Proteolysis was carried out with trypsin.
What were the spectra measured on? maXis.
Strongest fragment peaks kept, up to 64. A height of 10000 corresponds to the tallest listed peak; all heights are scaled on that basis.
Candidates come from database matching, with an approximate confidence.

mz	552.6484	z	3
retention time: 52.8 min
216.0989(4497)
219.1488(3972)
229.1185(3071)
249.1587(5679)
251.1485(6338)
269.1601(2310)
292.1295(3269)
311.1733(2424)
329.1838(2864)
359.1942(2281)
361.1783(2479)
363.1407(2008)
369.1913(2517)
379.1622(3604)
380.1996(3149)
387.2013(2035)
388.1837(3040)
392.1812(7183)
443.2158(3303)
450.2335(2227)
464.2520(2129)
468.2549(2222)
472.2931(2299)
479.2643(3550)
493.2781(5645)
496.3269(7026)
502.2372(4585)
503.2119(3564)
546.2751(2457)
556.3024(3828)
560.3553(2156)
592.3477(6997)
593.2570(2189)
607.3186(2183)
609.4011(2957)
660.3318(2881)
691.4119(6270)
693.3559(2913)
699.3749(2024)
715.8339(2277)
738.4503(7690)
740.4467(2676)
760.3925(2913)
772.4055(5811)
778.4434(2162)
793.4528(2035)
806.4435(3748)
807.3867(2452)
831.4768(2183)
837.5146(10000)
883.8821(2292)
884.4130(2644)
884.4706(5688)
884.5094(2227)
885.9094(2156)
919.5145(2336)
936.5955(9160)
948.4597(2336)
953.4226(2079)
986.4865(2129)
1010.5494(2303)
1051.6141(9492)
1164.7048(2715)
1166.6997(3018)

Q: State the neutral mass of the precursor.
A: Take the m/z, subtract 1.00728, multiply what remains by 3, and you get 1654.923 Da.

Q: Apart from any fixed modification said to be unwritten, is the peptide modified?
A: Negative.

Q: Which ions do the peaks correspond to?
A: 837.51 y7, 1051.61 y9, 936.60 y8, 738.45 y6, 392.18 internal-YLD, 496.33 y4, 493.28 internal-ELHL, 379.16 internal-SQY, 479.26 internal-VELH, 443.22 internal-DVVE, 609.40 y5, 329.18 b3, 1164.70 y10, 311.17 b3-H2O

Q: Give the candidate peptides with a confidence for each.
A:
* LSQYLDVVELHLVK [secure, 99%]

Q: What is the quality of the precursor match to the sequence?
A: A theoretical m/z of 552.6504 puts the error at -3.6 ppm.

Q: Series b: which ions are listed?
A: b3.

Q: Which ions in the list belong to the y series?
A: y4, y5, y6, y7, y8, y9 and y10.

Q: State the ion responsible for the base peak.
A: What appears at m/z 837.5146 is y7, namely the last 7 residues (VELHLVK), charge 1+.